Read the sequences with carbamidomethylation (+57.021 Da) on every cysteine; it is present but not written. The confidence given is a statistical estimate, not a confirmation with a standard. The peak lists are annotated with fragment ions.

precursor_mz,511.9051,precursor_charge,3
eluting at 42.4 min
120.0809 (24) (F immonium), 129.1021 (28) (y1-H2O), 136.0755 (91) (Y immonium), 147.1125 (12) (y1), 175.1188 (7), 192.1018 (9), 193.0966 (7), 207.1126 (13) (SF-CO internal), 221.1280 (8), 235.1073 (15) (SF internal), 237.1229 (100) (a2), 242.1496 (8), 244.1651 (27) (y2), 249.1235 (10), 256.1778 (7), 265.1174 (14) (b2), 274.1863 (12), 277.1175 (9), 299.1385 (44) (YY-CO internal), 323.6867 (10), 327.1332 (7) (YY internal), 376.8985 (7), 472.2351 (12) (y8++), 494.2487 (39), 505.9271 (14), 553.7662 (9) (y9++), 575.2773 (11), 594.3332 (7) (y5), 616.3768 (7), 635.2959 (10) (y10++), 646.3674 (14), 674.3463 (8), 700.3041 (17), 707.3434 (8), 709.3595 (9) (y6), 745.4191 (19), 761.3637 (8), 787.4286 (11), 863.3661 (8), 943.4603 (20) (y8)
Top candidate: TYYYSFDHNVPK
Confidence: 0.99
Other contenders: none close
Modifications: none | Calculated monoisotopic mass: 1532.6936 Da | Backbone bonds with an ion: 7 of 11 | Observed mass: 1532.693 Da | Residues the ladder does not order: T1-Y2, S5-F6, H8-V10

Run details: Proteins were subjected to digestion with trypsin. Instrument used: Q Exactive HF.